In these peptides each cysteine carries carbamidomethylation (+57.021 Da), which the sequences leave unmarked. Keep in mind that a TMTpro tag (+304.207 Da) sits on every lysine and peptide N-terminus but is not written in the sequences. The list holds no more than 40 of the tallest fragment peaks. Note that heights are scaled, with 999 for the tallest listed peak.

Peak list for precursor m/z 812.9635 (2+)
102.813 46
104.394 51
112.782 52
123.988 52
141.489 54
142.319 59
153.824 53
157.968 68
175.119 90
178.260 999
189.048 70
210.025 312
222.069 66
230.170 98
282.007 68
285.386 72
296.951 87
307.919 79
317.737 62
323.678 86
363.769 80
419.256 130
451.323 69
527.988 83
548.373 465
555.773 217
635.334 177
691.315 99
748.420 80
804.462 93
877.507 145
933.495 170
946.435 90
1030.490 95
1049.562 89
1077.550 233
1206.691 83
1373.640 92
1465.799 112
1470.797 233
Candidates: {"NSELGQGSPK": "99%"}
Chemical formula: C57[13C]14H119N15[15N]4O23
Calculated mass: 1623.9077 Da
Explained intensity: 29%
Backbone bonds with an ion: 6 of 9
Organism: Mus musculus
Peak identities: 419.256 [b(1)+], 451.323 [y(1)+], 548.373 [y(2)+], 635.334 [b(3)+], 748.420 [b(4)+], 877.507 [y(6)+], 933.495 [b(6)+], 1049.562 [a(8)+], 1077.550 [b(8)+]

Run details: The sample analysed here came from Mus musculus. Heart tissue was minced, homogenized and lysed in 9 M urea, 50 mM Tris pH 8 with phosphatase and protease inhibitors. LC-MS/MS was run on an Orbitrap Fusion Lumos. Experimental condition: material: heart. Enzymatic digestion was performed using trypsin. MS/MS on Orbitrap Fusion Lumos, fragmentation by HCD.